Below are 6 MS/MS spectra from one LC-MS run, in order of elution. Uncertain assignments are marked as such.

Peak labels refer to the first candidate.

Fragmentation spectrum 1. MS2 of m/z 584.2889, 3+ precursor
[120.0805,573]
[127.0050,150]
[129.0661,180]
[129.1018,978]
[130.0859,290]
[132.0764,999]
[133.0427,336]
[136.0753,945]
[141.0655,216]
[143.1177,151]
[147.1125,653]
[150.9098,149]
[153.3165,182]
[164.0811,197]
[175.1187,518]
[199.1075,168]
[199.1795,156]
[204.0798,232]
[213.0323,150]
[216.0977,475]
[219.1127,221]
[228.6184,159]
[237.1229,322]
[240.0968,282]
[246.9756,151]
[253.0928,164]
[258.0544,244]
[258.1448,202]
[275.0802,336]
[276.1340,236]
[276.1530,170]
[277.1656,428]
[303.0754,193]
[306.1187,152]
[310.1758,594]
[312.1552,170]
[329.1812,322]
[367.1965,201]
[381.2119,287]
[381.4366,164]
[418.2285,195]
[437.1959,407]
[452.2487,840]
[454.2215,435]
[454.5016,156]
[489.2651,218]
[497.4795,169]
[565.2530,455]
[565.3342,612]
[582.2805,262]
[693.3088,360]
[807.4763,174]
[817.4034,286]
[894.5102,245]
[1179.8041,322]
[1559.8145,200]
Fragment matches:
129.1018	y1-H2O
130.0859	y1-NH3
133.0427	C(cam) immonium
147.1125	y1
164.0811	b1
258.1448	y2-H2O
276.1530	y2
277.1656	b2
329.1812	y3-H2O
418.2285	y4
437.1959	b3
489.2651	y5
565.2530	b4
693.3088	b5
817.4034	y8
Putative peptide: [Delta:H(2)C(2)]-HLC[Carbamidomethyl]QQLQAEQAAAEK, probable
Modified residues: an acetaldehyde adduct on the N-terminus and carbamidomethylation on C3; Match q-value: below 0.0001

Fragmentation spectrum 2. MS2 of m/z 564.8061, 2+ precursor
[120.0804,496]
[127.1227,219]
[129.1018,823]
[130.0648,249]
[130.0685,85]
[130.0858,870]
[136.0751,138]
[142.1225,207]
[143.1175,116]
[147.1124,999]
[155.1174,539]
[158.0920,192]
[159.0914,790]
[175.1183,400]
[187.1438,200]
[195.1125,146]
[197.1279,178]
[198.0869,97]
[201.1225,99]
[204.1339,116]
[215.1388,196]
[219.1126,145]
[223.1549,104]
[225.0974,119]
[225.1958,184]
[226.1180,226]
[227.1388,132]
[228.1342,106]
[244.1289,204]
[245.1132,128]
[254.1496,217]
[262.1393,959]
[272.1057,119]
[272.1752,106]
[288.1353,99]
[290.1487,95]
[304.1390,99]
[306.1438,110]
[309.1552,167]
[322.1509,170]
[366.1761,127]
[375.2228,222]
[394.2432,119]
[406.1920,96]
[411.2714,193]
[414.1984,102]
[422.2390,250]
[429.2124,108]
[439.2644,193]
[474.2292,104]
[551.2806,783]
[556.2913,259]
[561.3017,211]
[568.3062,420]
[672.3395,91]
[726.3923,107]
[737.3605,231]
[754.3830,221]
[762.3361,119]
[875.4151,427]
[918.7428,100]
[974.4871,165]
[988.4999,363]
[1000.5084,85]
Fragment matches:
127.1227	a1
129.1018	y1-H2O
130.0858	y1-NH3
147.1124	y1
155.1174	b1
159.0914	W immonium
195.1125	b2-NH3
228.1342	internal NL
244.1289	y2-H2O
245.1132	y2-NH3
262.1393	y2
309.1552	b3-NH3
375.2228	y3
411.2714	a4
414.1984	internal GNLE
422.2390	b4-NH3
429.2124	internal LEW
439.2644	b4
551.2806	b5-NH3
556.2913	precursor-NH3 2+
561.3017	y4
568.3062	b5
672.3395	y5-H2O
726.3923	a6
737.3605	b6-NH3
754.3830	b6
974.4871	y8
Putative peptide: [Delta:H(2)C(2)]-KGNLEWLDK, probable
Modified residues: an acetaldehyde adduct on the N-terminus; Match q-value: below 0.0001

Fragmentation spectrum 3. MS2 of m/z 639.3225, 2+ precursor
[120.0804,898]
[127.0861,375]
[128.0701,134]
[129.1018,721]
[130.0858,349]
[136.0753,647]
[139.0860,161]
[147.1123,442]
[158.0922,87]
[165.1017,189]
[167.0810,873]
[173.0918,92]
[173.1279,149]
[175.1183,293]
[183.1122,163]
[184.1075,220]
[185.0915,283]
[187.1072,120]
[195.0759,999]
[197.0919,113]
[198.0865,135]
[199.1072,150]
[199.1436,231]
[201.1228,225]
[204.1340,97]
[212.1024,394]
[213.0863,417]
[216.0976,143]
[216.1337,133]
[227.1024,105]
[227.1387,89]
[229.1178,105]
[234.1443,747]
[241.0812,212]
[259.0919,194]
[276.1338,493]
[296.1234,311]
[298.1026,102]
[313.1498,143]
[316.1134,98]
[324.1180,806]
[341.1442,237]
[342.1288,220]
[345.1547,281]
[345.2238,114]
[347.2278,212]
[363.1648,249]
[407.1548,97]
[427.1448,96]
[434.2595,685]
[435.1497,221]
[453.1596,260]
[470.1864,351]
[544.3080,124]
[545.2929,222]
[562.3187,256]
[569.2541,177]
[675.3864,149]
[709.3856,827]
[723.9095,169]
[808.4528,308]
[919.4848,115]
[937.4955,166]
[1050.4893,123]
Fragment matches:
120.0804	F immonium
127.0861	a1
129.1018	y1-H2O
130.0858	y1-NH3
147.1123	y1
173.1279	internal SL-CO
183.1122	internal SL-H2O
184.1075	a2
195.0759	b2-NH3
198.0865	internal QS-H2O
201.1228	internal SL
212.1024	b2
216.0976	internal QS
216.1337	y2-H2O
229.1178	internal EV
234.1443	y2
241.0812	internal EE-H2O
259.0919	internal EE
276.1338	internal FQ
298.1026	internal GEE-H2O
313.1498	a3
316.1134	internal GEE
324.1180	b3-NH3
341.1442	b3
345.1547	internal FQS-H2O
347.2278	y3
363.1648	internal FQS
434.2595	y4
453.1596	b4-NH3
470.1864	b4
544.3080	y5-H2O
545.2929	y5-NH3
562.3187	y5
569.2541	b5
709.3856	y6
808.4528	y7
919.4848	y8-H2O
937.4955	y8
Putative peptide: [Delta:H(2)C(2)]-QGEEVFQSLSK, probable
Modified residues: an acetaldehyde adduct on the N-terminus; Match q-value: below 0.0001

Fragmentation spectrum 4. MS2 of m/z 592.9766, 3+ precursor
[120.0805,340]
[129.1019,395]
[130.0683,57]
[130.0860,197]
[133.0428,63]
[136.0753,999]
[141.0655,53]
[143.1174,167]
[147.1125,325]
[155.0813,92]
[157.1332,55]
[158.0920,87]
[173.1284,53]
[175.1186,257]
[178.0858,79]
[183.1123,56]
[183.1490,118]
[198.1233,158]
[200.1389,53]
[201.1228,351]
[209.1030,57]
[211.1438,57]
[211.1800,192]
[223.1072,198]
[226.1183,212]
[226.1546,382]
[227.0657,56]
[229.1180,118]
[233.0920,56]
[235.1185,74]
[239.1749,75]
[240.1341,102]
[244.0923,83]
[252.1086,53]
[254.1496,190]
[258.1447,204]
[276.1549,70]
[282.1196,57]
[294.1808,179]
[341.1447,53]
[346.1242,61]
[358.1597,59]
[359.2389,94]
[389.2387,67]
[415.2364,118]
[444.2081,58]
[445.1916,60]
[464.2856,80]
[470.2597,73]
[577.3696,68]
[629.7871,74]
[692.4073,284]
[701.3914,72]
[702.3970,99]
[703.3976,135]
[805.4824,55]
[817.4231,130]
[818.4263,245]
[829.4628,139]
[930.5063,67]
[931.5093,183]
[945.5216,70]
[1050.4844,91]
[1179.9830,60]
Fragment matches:
129.1019	y1-H2O
130.0683	y2-NH3 2+
130.0860	y1-NH3
147.1125	y1
198.1233	a2
226.1183	b2
258.1447	y2-H2O
276.1549	y2
341.1447	b3
389.2387	y3
629.7871	b12-NH3 2+
945.5216	y8
Putative peptide: [Delta:H(2)C(2)]-AQDGSHPLSLQDLIEK, uncertain

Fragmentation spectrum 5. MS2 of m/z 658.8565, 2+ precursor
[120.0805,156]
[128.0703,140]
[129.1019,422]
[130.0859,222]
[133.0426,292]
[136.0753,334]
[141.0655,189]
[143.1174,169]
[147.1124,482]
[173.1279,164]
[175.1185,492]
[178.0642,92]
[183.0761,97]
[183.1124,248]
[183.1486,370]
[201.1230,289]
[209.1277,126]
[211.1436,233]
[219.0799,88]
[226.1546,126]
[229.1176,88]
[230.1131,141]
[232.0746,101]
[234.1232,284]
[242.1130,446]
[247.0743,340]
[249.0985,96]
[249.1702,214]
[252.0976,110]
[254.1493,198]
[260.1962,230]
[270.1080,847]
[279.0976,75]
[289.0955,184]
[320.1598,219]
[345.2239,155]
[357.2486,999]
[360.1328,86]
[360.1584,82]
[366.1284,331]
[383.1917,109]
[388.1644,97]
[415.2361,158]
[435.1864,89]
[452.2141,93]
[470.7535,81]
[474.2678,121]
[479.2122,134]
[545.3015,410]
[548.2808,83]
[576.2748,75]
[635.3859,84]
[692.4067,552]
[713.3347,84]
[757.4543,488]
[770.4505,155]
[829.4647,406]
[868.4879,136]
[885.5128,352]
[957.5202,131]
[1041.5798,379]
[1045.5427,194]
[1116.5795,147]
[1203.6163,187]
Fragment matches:
128.0703	a1
129.1019	y1-H2O
130.0859	y1-NH3
136.0753	Y immonium
147.1124	y1
242.1130	a2
252.0976	b2-H2O
260.1962	y2
270.1080	b2
357.2486	y3
366.1284	internal SYD
383.1917	b3
452.2141	b4-H2O
479.2122	internal LSYD
Putative peptide: [Delta:H(2)C(2)]-ENLSYDLVPLK, probable
Modified residues: an acetaldehyde adduct on the N-terminus; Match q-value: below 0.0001

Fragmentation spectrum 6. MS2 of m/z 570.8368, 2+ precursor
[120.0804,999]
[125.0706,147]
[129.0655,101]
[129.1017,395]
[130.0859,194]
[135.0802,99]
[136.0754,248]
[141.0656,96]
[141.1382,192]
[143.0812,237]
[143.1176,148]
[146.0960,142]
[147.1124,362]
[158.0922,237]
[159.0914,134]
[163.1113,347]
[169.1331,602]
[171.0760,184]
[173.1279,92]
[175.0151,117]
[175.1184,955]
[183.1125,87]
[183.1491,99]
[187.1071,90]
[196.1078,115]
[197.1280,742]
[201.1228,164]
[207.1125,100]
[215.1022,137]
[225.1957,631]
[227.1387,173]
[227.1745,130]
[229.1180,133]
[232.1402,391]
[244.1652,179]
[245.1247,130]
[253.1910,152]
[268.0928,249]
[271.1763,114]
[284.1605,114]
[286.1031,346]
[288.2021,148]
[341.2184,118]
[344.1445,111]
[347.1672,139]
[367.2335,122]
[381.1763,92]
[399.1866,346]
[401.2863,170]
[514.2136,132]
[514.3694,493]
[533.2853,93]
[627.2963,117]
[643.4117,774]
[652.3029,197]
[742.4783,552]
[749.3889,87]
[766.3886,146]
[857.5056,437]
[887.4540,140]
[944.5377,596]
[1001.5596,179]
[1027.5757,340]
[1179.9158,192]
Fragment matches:
158.0922	y1-NH3
169.1331	a2
175.1184	y1
187.1071	internal DV-CO
197.1280	b2
201.1228	internal VE-CO
215.1022	internal DV
227.1745	internal LL
229.1180	internal VE
271.1763	y2-NH3
284.1605	b3
288.2021	y2
344.1445	internal DVE
381.1763	b4-H2O
399.1866	b4
401.2863	y3
514.3694	y4
627.2963	b6
643.4117	y5
742.4783	y6
857.5056	y7
944.5377	y8
1001.5596	y9
Putative peptide: [Delta:H(2)C(2)]-IGSDVELLLR, probable
Modified residues: an acetaldehyde adduct on the N-terminus; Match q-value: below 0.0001

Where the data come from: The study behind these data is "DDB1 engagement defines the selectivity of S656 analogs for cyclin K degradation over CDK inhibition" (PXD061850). organism=Homo sapiens. Conditions of this sample: strain: OCI-AML5; material: cells. Proteolytic enzyme: trypsin. Note that the data were acquired on Q Exactive HF with HCD fragmentation.